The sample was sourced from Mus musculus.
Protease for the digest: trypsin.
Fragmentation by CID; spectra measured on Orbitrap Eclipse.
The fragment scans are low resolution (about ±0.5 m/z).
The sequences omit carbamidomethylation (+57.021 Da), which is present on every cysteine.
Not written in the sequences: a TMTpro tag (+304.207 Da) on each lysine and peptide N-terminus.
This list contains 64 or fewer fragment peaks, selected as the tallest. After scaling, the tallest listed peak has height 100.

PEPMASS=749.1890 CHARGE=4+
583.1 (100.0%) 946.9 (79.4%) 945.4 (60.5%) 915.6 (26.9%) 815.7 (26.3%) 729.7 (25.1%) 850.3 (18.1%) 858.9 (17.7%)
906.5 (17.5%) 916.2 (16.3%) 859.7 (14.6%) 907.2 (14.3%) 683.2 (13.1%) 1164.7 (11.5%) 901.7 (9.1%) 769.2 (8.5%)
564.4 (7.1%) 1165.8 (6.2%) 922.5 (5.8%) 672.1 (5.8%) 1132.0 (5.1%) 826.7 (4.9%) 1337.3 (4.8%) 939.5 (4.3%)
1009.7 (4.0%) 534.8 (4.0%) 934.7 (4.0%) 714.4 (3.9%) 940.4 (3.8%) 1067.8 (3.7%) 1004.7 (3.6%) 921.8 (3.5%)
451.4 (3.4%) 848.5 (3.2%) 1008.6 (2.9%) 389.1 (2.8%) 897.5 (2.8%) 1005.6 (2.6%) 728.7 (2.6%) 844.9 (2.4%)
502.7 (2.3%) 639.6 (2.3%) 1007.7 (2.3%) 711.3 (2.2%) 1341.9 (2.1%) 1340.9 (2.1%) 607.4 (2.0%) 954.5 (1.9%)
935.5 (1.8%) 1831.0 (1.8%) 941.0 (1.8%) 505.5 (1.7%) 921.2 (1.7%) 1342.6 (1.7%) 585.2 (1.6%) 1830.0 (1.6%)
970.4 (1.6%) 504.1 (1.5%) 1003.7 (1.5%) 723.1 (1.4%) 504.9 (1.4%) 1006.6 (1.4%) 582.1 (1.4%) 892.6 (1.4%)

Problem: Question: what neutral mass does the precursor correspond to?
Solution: 2992.727 Da; that is (m/z − 1.00728) times 4.

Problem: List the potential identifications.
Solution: FKLESEDGDSIPPSKK (prob. 99%)

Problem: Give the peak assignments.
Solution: 451.4 (y1); 583.1 (y5++); 607.4 (b5++); 639.6 (y6++); 672.1 (b6++); 683.2 (y7++); 729.7 (b7++); 769.2 (y9++); 815.7 (b9++); 826.7 (y10++); 850.3 (b10-H2O++ or b10-NH3++); 858.9 (b10++); 906.5 (b11-H2O++); 915.6 (b11++); 934.7 (y12++); 1067.8 (y4); 1164.7 (y5); 1165.8 (y5 isotope); 1830.0 (b11); 1831.0 (b11 isotope)

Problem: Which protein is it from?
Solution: Phosducin (Pdc, Q9QW08), residues 32 to 47.

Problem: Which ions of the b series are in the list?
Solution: b5, b6, b7, b9, b10 and b11.